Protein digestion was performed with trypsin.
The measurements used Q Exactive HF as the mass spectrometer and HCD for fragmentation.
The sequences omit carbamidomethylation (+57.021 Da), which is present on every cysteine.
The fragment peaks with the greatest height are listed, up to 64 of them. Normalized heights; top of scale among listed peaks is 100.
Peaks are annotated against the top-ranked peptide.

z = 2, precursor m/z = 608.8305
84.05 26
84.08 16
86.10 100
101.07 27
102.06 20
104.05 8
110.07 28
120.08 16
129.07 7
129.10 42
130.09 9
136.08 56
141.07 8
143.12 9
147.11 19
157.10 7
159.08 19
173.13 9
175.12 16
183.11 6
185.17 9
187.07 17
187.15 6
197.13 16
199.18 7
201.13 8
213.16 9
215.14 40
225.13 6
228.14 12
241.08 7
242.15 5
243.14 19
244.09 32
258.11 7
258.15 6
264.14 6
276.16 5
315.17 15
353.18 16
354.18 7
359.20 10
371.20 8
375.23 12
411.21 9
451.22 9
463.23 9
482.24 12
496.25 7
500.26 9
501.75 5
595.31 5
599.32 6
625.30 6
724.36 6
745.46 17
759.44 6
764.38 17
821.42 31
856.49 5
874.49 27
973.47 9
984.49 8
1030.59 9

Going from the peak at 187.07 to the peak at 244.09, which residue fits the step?
The distance between the peaks is 57.02, which fits the residue mass of glycine (G), 57.02.

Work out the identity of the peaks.
y1 +K at 147.11, y2 +E at 276.16, y3 +V at 375.23, y7 at 745.46, y8 +E at 874.49, y10 +GV at 1030.59, b2 +N(+0.98)A at 187.07, b3 +G at 244.09, y1-H2O at 129.10, y1-NH3 at 130.09, y8-H2O at 856.49, a2 at 159.08, internal-AGV at 228.14, immonium E-H2O at 84.05, immonium K-NH3 at 84.08, immonium L/I at 86.10, immonium E at 102.06

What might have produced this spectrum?
N(+0.98)AGVEGSLIVEK
How sure: 98%

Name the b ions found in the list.
b2 and b3.

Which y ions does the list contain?
y1, y2, y3, y7, y8 and y10.

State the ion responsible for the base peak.
m/z 86.10 is due to immonium L/I, that is, the immonium ion of leucine or isoleucine.